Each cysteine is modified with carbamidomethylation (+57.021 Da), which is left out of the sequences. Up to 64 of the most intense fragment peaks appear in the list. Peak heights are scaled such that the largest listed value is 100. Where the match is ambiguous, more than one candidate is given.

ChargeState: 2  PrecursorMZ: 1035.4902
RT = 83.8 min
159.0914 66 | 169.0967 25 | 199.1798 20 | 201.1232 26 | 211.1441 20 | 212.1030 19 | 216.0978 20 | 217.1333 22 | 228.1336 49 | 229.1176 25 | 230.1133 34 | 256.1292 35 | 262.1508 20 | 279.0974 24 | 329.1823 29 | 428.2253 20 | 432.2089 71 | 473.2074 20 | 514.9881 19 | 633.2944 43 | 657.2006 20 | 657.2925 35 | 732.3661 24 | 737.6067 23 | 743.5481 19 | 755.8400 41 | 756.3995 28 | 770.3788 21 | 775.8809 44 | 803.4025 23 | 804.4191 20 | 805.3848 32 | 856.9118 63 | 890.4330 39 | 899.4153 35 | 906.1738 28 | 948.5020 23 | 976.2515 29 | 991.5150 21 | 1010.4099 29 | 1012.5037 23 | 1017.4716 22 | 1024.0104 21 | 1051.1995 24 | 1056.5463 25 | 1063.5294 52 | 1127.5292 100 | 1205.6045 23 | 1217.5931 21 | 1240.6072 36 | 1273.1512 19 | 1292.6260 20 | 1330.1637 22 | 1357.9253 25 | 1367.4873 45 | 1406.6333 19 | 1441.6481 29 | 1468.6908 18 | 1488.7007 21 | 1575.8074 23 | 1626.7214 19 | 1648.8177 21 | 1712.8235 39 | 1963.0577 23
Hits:
  EVEPFNNIDIEISM(ox)FEK (99%)
Elemental formula: C92H140N20O32S; Calculated monoisotopic mass: 2068.9663 Da; Explained intensity: 27%; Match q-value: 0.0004; Protein: Structural maintenance of chromosomes flexible hinge domain-containing protein 1 (SMCHD1, A6NHR9); Position in protein: 367-383; Stretches of unproven order: E1-V2, P4-F5, S13-K17
Identified fragments: 201.12 -> a2, 229.12 -> b2, 657.29 -> y5, 770.38 -> y6, 856.91 -> y14++, 899.42 -> y7, 948.50 -> y8-CH4SO, 1012.50 -> y8, 1063.53 -> y9-CH4SO, 1127.53 -> y9, 1240.61 -> y10, 1468.69 -> y12, 1648.82 -> y14-CH4SO, 1712.82 -> y14

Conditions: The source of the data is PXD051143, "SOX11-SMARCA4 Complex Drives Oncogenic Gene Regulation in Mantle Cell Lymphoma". The sample analysed here came from Homo sapiens. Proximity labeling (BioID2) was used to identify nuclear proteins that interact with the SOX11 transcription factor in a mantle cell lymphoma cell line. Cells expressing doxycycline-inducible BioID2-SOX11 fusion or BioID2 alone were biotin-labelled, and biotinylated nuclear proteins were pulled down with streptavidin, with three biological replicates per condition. The sample: strain: JVM2; material: nuclear protein extract; genotype: BioID2-SOX11 fusion; treatment: doxycycline 0.1 ug/mL and biotin 50 uM; time: 24 h; extract: streptavidin pull-down of biotinylated proteins. Enzymatic digestion was performed using trypsin. MS/MS on Orbitrap Fusion Lumos, fragmentation by HCD.